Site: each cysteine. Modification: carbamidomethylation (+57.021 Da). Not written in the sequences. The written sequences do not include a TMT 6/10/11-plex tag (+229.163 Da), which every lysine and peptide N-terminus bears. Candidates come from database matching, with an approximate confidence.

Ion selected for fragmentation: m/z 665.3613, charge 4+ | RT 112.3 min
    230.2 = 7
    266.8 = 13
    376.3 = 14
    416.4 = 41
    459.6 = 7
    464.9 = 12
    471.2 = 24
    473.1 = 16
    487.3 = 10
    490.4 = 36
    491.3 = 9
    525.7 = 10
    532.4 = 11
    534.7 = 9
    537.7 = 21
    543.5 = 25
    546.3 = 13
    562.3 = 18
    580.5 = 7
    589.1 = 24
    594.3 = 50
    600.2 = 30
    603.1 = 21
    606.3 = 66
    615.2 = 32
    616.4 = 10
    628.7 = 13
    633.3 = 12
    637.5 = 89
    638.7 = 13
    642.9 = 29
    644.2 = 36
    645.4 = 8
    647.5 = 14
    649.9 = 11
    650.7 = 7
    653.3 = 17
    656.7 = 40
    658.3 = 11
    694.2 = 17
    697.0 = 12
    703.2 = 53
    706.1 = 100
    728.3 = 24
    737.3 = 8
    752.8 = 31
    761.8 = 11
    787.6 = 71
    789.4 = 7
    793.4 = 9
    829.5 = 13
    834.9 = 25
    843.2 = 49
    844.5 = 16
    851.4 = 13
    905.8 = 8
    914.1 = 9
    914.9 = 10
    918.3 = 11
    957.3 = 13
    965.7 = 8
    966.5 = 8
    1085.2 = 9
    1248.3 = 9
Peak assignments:
- 266.8: y2 2+
- 416.4: y5 2+
- 487.3: b2
- 532.4: y2
- 606.3: y13 3+
- 615.2: b3
- 637.5: y9 2+
- 644.2: y14 3+ or y3-NH3
- 706.1: y10 2+
- 728.3: b4
- 737.3: b10 2+
- 787.6: y11 2+
- 793.4: b11 2+
- 843.2: b5
- 851.4: y12 2+
- 914.9: b13 2+
- 957.3: b6
- 966.5: y14 2+
- 1085.2: b7
- 1248.3: b8
Top candidate: QEQIDNQYHSLLELGEKR, very strong
PTMs: only the fixed ones
Matched intensity: 45%
Bonds covered: 12 of 17
Source protein: Isoform 3 of Spectrin alpha chain, non-erythrocytic 1 (SPTAN1, Q13813-3)
Neutral mass: 2657.416 Da
Stretches of unproven order: Q1-E2, L12-E13, L14-E16, K17-R18

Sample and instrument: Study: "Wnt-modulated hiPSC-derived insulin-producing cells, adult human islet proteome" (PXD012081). The sample originates from Homo sapiens. Digestion of the proteins employed trypsin. Acquired on Orbitrap Fusion with CID. MS2 resolution: low (0.5 m/z tolerance).